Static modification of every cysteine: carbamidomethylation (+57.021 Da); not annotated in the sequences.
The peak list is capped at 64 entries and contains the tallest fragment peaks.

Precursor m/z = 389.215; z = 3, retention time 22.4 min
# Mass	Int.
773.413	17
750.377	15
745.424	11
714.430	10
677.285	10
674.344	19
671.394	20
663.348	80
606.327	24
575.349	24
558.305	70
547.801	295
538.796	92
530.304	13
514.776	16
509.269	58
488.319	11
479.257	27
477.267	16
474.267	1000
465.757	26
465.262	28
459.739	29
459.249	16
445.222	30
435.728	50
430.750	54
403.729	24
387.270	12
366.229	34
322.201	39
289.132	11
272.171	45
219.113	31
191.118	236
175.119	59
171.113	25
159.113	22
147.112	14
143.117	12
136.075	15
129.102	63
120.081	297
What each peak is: 120.081 [Imm-F], 175.119 [y1], 191.118 [a2], 219.113 [b2], 366.229 [y6++], 387.270 [y3], 430.750 [y7++], 465.262 [y8-H2O++], 465.757 [y8-NH3++], 474.267 [y8++], 488.319 [y4], 538.796 [y9-H2O++], 547.801 [y9++], 575.349 [y5], 714.430 [y6-NH3]
Top hit: AFSERSTLVR, 99%
Elemental formula: C50H84N16O16; Measured neutral mass: 1164.623 Da

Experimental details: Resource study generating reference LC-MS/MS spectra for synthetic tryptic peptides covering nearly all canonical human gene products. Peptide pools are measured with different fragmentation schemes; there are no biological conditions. Sample details: run type: standard. Fragmentation was done with HCD. Sample: chemically synthesised peptides.